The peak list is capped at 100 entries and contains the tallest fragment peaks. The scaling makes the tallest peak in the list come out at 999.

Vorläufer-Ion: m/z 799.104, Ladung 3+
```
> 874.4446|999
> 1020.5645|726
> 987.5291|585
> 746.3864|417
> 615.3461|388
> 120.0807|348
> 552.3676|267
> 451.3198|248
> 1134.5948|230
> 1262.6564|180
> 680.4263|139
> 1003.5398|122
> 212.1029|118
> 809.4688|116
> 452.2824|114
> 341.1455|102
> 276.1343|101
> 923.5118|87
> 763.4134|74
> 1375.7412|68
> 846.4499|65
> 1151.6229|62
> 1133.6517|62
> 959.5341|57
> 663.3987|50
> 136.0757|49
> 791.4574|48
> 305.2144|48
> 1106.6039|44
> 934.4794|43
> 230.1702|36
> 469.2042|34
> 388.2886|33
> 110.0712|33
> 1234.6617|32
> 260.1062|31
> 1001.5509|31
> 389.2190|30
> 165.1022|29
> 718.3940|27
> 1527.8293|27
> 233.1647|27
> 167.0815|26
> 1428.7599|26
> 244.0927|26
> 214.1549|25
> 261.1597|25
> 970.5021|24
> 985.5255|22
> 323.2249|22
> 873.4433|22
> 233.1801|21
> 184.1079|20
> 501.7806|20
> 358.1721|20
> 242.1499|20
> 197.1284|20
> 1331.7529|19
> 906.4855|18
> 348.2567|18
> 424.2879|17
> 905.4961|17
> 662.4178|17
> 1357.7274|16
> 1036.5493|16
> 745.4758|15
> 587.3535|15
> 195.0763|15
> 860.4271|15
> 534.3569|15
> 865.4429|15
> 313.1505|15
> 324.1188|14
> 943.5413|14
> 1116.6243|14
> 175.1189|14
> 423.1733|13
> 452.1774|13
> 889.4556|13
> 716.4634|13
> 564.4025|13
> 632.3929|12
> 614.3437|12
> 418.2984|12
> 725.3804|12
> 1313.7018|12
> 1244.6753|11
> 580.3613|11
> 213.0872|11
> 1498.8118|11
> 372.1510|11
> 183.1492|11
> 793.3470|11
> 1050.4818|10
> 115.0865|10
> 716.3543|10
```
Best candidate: [TMTpro]-FYMQLFQLPNEQTK[TMTpro] 99%
Theoretical neutral mass: 2394.2903 Da; Bond coverage: 13 of 13; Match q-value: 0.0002; Protein: 1-phosphatidylinositol 3-phosphate 5-kinase (Pikfyve, A0A8I5YBG1); Position in protein: 842-855; Protein's organism: Rattus norvegicus; Observed mass: 2394.290 Da
Fragment annotation: b4+ at 874.4446 | y6+ at 1020.5645 | b5+ at 987.5291 | b3+ at 746.3864 | b2+ at 615.3461 | imm(F) at 120.0807 | y2+ at 552.3676 | y1+ at 451.3198 | b6+ at 1134.5948 | b7+ at 1262.6564 | y3+ at 680.4263 | y6-NH3+ at 1003.5398 | PN internal at 212.1029 | y4+ at 809.4688 | b1+ at 452.2824 | PNE internal at 341.1455 | FQ internal at 276.1343 | y5+ at 923.5118 | b8+ at 1375.7412 | a4+ at 846.4499 | y7+ at 1133.6517 | a5+ at 959.5341 | y3-NH3+ at 663.3987 | imm(Y) at 136.0757 | y4-H2O+ at 791.4574 | cleaved tag at 305.2144 | a6+ at 1106.6039 | PNEQ internal at 469.2042 | a7+ at 1234.6617 | MQ internal at 260.1062 | QLF internal at 389.2190 | a3+ at 718.3940 | LF-CO internal at 233.1647 | NE internal at 244.0927 | QL-CO internal at 214.1549 | LF internal at 261.1597 | b5-NH3+ at 970.5021 | PN-CO internal at 184.1079 | y6-H2O++ at 501.7806 | QL internal at 242.1499 | y5-NH3+ at 906.4855 | a1+ at 424.2879 | y5-H2O+ at 905.4961 | y3-H2O+ at 662.4178 | b8-H2O+ at 1357.7274 | a2+ at 587.3535 | y2-H2O+ at 534.3569 | y7-NH3+ at 1116.6243 | y8-NH3+ at 1244.6753 | NEQ internal at 372.1510

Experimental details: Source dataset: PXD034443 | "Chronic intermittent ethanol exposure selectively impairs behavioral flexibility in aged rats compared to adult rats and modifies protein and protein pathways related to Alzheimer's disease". Source species: Rattus norvegicus. The sample: material: hippocampus; time: young adult (8 weeks old at start); tmt mix: ethanol gavage and water gavage rats; fraction: 22. Digested with trypsin. Note that the instrument was Q Exactive HF.